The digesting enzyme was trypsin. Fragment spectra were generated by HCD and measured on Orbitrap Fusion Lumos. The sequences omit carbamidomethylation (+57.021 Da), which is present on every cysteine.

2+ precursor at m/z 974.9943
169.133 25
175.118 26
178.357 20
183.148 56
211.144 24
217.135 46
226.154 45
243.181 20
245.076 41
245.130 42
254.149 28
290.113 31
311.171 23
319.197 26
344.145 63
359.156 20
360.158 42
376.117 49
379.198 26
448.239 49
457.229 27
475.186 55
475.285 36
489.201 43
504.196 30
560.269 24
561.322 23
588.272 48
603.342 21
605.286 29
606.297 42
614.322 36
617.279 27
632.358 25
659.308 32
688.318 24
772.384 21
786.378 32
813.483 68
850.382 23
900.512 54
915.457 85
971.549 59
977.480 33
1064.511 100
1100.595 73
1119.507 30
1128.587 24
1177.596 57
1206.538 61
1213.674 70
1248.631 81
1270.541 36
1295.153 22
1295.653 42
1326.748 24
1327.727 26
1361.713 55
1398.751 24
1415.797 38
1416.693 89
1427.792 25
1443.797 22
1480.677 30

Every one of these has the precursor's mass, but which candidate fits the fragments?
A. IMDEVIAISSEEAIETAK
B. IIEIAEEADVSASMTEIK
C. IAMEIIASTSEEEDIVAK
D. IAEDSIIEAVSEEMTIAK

The peptide is IMDEVIAISSEEAIETAK (A). How many b and y ions match? 14 for A, 1 for B, 0 for C and 1 for D.

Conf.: near certain, 99%
What each peak is:
m/z 217.135: a2
m/z 245.130: b2
m/z 319.197: y3
m/z 344.145: int DEV
m/z 360.158: b3
m/z 376.117: int MDE
m/z 448.239: y4
m/z 457.229: int DEVI
m/z 475.186: int MDEV
m/z 489.201: b4
m/z 561.322: y5
m/z 588.272: b5
m/z 632.358: y6
m/z 772.384: b7
m/z 977.480: y9
m/z 1064.511: y10
m/z 1177.596: y11
m/z 1248.631: y12
m/z 1361.713: y13